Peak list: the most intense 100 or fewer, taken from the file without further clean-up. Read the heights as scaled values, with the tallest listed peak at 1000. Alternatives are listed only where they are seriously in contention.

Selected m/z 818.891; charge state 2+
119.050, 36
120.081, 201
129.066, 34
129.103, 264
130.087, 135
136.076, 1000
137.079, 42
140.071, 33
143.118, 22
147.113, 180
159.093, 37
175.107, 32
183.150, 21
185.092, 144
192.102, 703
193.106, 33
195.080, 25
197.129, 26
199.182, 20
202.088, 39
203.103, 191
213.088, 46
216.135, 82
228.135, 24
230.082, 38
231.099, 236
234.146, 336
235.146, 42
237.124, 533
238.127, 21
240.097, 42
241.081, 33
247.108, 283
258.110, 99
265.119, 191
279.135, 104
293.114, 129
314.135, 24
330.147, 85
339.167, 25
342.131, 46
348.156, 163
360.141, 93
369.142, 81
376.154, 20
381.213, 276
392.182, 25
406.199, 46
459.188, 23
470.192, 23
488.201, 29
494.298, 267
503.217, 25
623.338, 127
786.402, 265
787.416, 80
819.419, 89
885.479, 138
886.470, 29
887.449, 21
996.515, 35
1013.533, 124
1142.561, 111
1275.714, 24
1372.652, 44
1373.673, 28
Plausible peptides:
#1 YTTEEQVYELFSK, very strong, 99%
Modifications: none | Share of listed intensity explained: 77% | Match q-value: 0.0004 | Protein: Nuclear cap-binding protein subunit 2 (SMACR_05283, A0A8S8ZN74) | Location: 67-79 | Species: Sordaria macrospora | Measured neutral mass: 1635.767 Da | Specificity: one end was not made by the enzyme | Order taken from the database: Y1-T2, T3-E4
Marked peaks: 120.08: immonium F, 129.10: y1-H2O, 130.09: y1-NH3, 136.08: immonium Y, 137.08: immonium Y M+1, 147.11: y1, 175.11: TT-CO internal, 185.09: TT-H2O internal, 203.10: TT internal, 213.09: TE-H2O internal, 216.14: y2-H2O, 228.14: QV internal, 231.10: TE internal, 234.15: y2, 237.12: a2, 238.13: a2 M+1, 240.10: EQ-H2O internal, 247.11: b2-H2O, 258.11: EQ internal, 265.12: b2, 293.11: YE internal, 342.13: TEE-H2O internal, 348.16: b3-H2O, 360.14: TEE internal, 381.21: y3, 392.18: VYE internal, 406.20: YEL internal, 488.20: TEEQ internal, 494.30: y4, 623.34: y5, 786.40: y6, 885.48: y7, 996.52: y8-NH3, 1013.53: y8, 1142.56: y9, 1372.65: y11

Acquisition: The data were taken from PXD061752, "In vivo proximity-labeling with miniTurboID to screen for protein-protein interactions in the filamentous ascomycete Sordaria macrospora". The sample under study is from Sordaria macrospora. Conditions of this sample: material: mycelium, biotin affinity-enriched proteins; medium: Biomalt maize medium. Proteins were proteolysed with trypsin. The data come from Q Exactive HF. Charge deconvolution was applied to those fragments whose charge was readable.